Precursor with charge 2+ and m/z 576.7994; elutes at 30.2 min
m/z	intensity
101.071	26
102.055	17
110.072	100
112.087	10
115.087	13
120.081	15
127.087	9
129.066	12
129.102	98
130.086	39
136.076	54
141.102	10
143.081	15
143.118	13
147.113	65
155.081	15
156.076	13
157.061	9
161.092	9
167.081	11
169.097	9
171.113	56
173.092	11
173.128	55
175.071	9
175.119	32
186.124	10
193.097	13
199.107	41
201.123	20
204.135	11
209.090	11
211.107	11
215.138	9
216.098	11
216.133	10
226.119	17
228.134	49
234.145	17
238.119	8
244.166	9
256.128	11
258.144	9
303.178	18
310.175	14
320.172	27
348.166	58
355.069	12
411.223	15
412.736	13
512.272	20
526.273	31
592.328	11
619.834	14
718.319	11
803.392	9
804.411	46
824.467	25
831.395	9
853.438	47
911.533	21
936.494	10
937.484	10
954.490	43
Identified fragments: 129.102 -> y1-H2O | 130.086 -> y1-NH3 | 136.076 -> imm(Y) | 147.113 -> y1 | 171.113 -> a2 | 199.107 -> b2 | 216.098 -> internal-TGG | 238.119 -> internal-PTG-H2O | 256.128 -> internal-PTG | 310.175 -> y2 | 411.223 -> y3 | 512.272 -> y4 | 526.273 -> y10^2 | 853.438 -> y8 | 954.490 -> y9
Rank 1: TPTGGNITTYK (confidence 0.99)
Modifications: none
Calculated monoisotopic mass: 1151.5823 Da
Precursor error: +1.7 ppm
Bonds covered: 7 of 10
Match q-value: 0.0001
Source protein: Proteasome-associated protein ECM29 homolog (CG8858, Q9V677)
Residues: 1057-1067
Organism: Drosophila melanogaster
Neutral mass: 1151.584 Da

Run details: Sampled organism(s): Drosophila melanogaster. The protease used was trypsin. The peptide ions were fragmented by HCD; the mass spectrometer was Q Exactive.